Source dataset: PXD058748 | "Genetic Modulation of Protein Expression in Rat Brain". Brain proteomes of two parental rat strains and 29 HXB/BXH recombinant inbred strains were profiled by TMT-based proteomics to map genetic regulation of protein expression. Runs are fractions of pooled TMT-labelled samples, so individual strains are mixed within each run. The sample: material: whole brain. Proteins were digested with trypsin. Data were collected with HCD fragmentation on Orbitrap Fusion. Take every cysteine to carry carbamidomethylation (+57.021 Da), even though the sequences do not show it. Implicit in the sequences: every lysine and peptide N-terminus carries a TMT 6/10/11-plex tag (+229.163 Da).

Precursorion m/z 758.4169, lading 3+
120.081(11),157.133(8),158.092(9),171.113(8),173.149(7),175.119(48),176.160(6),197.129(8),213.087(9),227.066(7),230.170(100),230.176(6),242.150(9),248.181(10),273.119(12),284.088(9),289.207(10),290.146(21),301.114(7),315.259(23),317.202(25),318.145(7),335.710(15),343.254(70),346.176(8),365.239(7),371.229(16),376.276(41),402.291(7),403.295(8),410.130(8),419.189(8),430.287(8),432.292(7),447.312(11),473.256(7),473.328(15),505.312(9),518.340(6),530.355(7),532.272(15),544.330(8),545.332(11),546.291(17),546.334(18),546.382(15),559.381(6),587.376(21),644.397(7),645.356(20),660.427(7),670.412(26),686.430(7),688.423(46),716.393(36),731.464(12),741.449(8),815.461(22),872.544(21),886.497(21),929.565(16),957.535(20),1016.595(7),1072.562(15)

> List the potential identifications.
LPFTALGSGQDAAVALLEDR
Reliability: 99%

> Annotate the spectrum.
120.081 -> imm F; 158.092 -> y1-NH3; 171.113 -> internal-LG; 175.119 -> y1; 230.170 -> intact tag; 242.150 -> internal-ALG; 273.119 -> y2-NH3; 290.146 -> y2; 301.114 -> internal-GQD; 315.259 -> a1; 343.254 -> b1; 346.176 -> internal-PFT; 419.189 -> y3; 532.272 -> y4; 559.381 -> a3; 587.376 -> b3; 645.356 -> y5; 660.427 -> a4; 670.412 -> b4-H2O; 688.423 -> b4; 716.393 -> y6; 741.449 -> b5-H2O; 815.461 -> y7; 872.544 -> b6; 886.497 -> y8; 929.565 -> b7; 957.535 -> y9; 1016.595 -> b8; 1072.562 -> y10

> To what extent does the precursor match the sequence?
Calculated m/z: 758.4161; error: +1.0 ppm.

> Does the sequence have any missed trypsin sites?
None.

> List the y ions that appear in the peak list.
y1, y2, y3, y4, y5, y6, y7, y8, y9 and y10.